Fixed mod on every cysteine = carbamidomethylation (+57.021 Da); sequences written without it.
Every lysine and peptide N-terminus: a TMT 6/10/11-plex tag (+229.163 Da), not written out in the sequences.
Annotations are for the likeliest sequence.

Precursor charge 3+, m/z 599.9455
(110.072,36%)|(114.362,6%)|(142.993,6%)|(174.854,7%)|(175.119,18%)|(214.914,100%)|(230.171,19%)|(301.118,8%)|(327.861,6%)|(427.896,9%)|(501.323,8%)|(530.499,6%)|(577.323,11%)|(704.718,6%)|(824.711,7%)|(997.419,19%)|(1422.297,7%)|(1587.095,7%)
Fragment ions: 110.072 imm(H), 175.119 y1+, 230.171 cleaved tag, 577.323 b3+, 997.419 y8+
Peptide: TVM[Oxidation]SHGCENFNTR, 0.90
Formula: C70[13C]4H117N22[15N]O25S2
Source protein: Mitochondrial nucleoid-associated protein 1 (MTNAP1, Q9BSJ5)
Protein positions: 326-338
Observed mass: 1796.815 Da
Order taken from the database: T1-M3, S4-H5, G6-T12

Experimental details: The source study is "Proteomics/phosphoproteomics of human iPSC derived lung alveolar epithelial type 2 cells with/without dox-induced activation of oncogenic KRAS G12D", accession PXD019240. The sample material stems from Homo sapiens. Enzymatic digestion was performed using trypsin. The instrument was Q Exactive HF-X. The software merged each recognised isotope cluster into one peak at charge 1.